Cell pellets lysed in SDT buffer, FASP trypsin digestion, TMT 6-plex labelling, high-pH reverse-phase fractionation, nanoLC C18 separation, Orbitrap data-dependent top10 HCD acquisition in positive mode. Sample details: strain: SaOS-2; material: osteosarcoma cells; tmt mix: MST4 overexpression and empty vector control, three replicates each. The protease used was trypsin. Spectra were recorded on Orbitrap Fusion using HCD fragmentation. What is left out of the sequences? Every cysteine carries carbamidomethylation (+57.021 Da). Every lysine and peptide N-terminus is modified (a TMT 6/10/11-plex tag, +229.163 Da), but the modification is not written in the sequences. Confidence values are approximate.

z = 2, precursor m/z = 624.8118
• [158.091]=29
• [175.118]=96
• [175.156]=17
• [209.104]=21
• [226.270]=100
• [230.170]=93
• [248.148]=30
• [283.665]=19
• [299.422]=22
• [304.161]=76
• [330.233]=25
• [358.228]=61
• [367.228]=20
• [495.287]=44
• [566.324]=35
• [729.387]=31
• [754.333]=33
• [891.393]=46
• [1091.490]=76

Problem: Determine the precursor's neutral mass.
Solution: The neutral mass is 1247.609 Da, from (m/z − 1.00728) × 2.

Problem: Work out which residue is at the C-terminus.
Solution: Arginine (R).

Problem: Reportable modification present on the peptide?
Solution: Modifications to report: none.

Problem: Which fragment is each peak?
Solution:
mz,ion
175.118,y1
304.161,y2
754.333,y6
891.393,y7
358.228,b1
495.287,b2
566.324,b3
729.387,b4
158.091,y1-17
330.233,a1
209.104,int. HA
230.170,cleaved tag

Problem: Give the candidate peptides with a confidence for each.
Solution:
1. QHAYSEER (0.99)

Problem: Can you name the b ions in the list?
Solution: b1, b2, b3 and b4.